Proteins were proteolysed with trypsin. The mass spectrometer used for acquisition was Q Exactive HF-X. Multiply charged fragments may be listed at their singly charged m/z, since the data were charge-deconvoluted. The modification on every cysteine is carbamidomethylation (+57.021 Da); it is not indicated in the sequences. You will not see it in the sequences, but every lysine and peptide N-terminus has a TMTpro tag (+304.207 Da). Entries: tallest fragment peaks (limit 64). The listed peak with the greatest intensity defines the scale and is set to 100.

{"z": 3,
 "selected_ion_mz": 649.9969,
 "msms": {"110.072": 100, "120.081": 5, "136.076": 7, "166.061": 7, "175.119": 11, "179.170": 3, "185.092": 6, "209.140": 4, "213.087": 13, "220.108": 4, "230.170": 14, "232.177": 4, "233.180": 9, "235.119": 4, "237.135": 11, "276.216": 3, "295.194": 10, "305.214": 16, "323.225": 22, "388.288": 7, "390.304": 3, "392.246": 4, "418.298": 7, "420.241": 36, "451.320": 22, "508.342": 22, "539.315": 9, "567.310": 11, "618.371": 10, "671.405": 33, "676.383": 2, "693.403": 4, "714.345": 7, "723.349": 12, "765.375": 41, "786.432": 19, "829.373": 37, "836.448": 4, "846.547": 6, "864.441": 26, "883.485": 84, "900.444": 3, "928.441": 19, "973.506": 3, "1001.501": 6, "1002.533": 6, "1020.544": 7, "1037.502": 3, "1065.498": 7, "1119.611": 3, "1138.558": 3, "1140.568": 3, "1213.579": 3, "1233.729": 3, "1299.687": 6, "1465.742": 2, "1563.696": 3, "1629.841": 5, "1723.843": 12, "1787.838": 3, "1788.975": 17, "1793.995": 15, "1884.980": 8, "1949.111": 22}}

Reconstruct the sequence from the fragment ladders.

The precursor ion (m/z 649.9969, charge 3+) has a neutral mass of 1946.969 Da.

y ladder, read from the C-terminal end, beginning with water plus a proton (19.018):
y1 451.320: +432.302 = K(+304.21)
y2 508.342: +57.022 = G
y3 671.405: +163.063 = Y
y4 786.432: +115.027 = D
y5 883.485: +97.053 = P
y6 1020.544: +137.059 = H
y7 1119.611: +99.067 = V
What remains between the final y ion and the whole peptide (MH+)? 828.37 = an open gap

Beginning at a proton (1.007), read the b ions from the N-terminus:
b1 420.241: +419.234 = perhaps D, after taking off the terminal +304.21
b2 567.310: +147.069 = F
b3 714.345: +147.035 = M(+15.99)
b4 829.373: +115.028 = D
b5 928.441: +99.068 = V
b6 1065.498: +137.057 = H

These steps get as far as <gap 419.234>FM[Oxidation]DVHPDYGK, leaving the gaps open.

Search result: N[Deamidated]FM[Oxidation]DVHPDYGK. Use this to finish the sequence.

The gap of 419.234 is [TMTpro]-N[Deamidated], calculated 419.234.
Calculated mass 1946.969 Da; observed 1946.969 Da.

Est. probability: 0.99
Marked peaks: 110.072: immonium H | 120.081: immonium F | 136.076: immonium Y | 185.092: PD-CO internal | 209.140: VH-CO internal | 213.087: PD internal | 235.119: HP internal | 237.135: VH internal | 305.214: cleaved tag | 392.246: a1 | 420.241: b1 | 451.320: y1 | 508.342: y2 | 539.315: a2 | 567.310: b2 | 671.405: y3 | 714.345: b3 | 765.375: b4-CH4SO | 786.432: y4 | 829.373: b4 | 864.441: b5-CH4SO | 883.485: y5 | 900.444: a5 | 928.441: b5 | 1001.501: b6-CH4SO | 1002.533: y6-H2O | 1020.544: y6 | 1037.502: a6 | 1065.498: b6 | 1119.611: y7 | 1213.579: b8-CH4SO